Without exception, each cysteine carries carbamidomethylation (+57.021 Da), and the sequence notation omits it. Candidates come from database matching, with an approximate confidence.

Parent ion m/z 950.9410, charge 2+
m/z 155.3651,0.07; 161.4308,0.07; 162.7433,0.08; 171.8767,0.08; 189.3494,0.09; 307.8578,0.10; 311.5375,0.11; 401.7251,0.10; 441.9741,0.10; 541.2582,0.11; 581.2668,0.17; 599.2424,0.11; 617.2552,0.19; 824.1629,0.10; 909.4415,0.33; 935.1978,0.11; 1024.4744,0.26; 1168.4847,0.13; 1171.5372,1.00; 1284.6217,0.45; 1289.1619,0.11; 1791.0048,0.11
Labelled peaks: 581.2668 (y5+), 909.4415 (y9+), 1024.4744 (y10+ +D), 1171.5372 (y11+ +F), 1284.6217 (y12+ +I), 617.2552 (b6+)
Rank 1: ALDEGMIFDGSAIDGFSR
How sure: 0.90
Chemical formula: C82H125N21O29S; Theoretical neutral mass: 1899.8673 Da; Mass error: +0.1 ppm; Observed mass: 1899.867 Da; Peptide ends: one end was not made by the enzyme

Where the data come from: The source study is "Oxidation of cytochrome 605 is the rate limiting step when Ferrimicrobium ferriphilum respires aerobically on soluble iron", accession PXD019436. This sample is of Ferrimicrobium acidiphilum DSM 19497 origin. Recorded for this sample: strain: DSM 19497; material: cells. Proteins were subjected to digestion with trypsin. Spectra were acquired by HCD fragmentation; the instrument was Orbitrap Fusion.